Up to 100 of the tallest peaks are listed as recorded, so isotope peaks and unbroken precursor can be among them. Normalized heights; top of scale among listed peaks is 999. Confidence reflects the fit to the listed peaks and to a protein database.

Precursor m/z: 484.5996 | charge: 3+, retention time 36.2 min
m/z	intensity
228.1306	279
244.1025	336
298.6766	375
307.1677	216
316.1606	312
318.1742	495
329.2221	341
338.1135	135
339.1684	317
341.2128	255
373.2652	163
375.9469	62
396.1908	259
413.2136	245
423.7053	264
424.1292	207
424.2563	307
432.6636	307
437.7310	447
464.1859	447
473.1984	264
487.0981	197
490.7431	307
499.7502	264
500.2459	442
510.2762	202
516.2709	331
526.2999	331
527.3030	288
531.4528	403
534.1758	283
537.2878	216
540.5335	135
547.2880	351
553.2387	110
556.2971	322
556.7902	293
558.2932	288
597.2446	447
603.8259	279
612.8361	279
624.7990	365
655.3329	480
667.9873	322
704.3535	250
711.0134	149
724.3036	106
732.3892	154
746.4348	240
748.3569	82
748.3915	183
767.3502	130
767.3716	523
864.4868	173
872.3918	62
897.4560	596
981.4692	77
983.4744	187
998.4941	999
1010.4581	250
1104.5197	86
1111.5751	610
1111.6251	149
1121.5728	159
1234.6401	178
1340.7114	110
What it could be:
- NIILTNQEIEHK (confidence 99%)
Mass error: -0.7 ppm | Intensity explained: 34% | Observed mass: 1450.777 Da
Peak assignments: 998.49 y8+, 1111.58 y9+, 897.46 y7+, 655.33 y5+, 547.29 y9-H2O++, 526.30 y4+, 556.30 y9++, 490.74 y8-H2O++, 228.13 b2+, 603.83 y10-H2O++, 612.84 y10++, 473.20 int(TNQE), 499.75 y8++, 396.19 y3-NH3+, 341.21 b3+, 413.21 y3+, 981.47 y8-NH3+

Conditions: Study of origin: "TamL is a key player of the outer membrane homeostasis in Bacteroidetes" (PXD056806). Taxon: Flavobacterium johnsoniae. Sample details: medium: CYE medium. The digesting enzyme was trypsin. Mass spectrometer: timsTOF Pro.